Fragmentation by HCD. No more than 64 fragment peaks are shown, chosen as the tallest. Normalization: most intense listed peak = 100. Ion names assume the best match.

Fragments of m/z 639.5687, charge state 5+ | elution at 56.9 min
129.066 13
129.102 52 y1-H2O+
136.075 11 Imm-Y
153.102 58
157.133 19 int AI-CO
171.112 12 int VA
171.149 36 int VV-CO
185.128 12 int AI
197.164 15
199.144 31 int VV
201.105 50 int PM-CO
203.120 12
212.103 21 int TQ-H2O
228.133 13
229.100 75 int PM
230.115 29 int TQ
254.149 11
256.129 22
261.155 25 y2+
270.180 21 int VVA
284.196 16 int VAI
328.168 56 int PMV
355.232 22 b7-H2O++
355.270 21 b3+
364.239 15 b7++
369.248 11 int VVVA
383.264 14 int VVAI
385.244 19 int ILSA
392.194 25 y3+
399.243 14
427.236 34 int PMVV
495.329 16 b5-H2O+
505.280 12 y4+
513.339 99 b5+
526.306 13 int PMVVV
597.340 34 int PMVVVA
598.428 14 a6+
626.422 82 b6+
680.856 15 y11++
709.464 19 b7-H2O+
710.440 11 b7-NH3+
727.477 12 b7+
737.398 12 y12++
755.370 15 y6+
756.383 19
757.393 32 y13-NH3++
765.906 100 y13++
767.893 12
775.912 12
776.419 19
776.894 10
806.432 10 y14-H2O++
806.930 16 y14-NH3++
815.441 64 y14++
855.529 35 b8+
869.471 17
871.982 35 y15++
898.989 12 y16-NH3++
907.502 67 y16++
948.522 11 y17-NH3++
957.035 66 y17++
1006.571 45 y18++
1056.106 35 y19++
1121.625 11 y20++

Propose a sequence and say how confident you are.
* KILSAITQPMVVVAIVGLYRTGKSYLMNK - almost certain

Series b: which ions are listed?
b3, b5, b6, b7 and b8.